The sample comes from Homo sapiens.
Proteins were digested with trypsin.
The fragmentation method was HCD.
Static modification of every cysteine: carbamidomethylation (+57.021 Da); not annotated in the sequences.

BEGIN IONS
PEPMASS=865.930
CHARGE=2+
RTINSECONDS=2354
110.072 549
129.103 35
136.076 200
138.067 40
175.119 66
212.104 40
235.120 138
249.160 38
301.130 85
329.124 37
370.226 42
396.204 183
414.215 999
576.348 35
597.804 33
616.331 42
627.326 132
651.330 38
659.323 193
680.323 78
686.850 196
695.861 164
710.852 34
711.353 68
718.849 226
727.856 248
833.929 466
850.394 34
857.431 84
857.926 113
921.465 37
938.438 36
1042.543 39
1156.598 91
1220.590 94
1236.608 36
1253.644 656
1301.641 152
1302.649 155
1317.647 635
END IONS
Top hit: LYHPNNAQLGM(ox)AVMR [60%] or LYHPNNAQLGMAVM(ox)R [40%]
These differ only in where the modification sits.
Measured neutral mass: 1729.845 Da
Peak annotations (top candidate):
  175.119 y1+
  680.323 y6+
  921.465 y8+
  1220.590 y11+
  1317.647 y12+
  659.323 y12++
  727.856 y13++
  414.215 b3+
  1042.543 y10-CH4SO+
  1156.598 y11-CH4SO+
  1253.644 y12-CH4SO+
  627.326 y12-CH4SO++
  396.204 b3-H2O+
  249.160 a2+
  833.929 parent-CH4SO++
  212.104 internal PN
  235.120 internal HP
  301.130 internal YH
  110.072 imm. H
  136.076 imm. Y